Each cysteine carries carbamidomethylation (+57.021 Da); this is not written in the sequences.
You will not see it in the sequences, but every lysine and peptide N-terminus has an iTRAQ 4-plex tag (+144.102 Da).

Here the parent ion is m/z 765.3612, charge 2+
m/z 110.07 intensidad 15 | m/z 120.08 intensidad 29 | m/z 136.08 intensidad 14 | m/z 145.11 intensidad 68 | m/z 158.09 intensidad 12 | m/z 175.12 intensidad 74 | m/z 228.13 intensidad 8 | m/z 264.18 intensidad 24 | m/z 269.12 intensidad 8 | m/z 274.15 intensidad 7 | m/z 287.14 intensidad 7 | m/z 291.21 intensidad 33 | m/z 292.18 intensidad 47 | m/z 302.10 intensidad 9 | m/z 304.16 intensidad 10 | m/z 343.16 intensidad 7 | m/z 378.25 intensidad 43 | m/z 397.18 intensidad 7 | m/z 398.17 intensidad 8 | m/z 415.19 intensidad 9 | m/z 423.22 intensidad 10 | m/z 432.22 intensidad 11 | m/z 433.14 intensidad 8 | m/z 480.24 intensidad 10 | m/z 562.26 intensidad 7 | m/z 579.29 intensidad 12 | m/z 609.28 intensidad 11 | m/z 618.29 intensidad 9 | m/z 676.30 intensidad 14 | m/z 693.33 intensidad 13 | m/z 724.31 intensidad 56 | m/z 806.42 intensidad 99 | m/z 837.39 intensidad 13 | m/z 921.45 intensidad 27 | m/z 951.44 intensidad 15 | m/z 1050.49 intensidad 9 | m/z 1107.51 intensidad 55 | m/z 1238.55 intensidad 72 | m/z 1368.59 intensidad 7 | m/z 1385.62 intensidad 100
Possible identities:
1. FMGEDLNFQER | 0.99
Modified residues: only the fixed ones | Elemental formula: C64[13C]3H100N17[15N]O21S | Monoisotopic mass: 1528.7102 Da | Precursor mass error: -1.5 ppm | Bond coverage: 10 of 10 | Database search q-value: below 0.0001 | Species: Mus musculus | Neutral mass: 1528.708 Da
Marked peaks: 175.12 = y1, 304.16 = y2, 432.22 = y3, 579.29 = y4, 693.33 = y5, 806.42 = y6, 921.45 = y7, 1050.49 = y8, 1107.51 = y9, 1238.55 = y10, 292.18 = b1, 423.22 = b2, 480.24 = b3, 609.28 = b4, 724.31 = b5, 837.39 = b6, 951.44 = b7, 158.09 = y1-NH3, 287.14 = y2-NH3, 415.19 = y3-NH3, 562.26 = y4-NH3, 676.30 = y5-NH3, 264.18 = a1, 228.13 = internal-LN, 302.10 = internal-GED, 343.16 = internal-DLN, 433.14 = internal-MGED, 120.08 = imm. F, 145.11 = whole tag

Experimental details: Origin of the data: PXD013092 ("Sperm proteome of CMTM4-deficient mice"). Sampled organism(s): Mus musculus. Digestion of the proteins employed trypsin. Acquisition instrument: Q Exactive.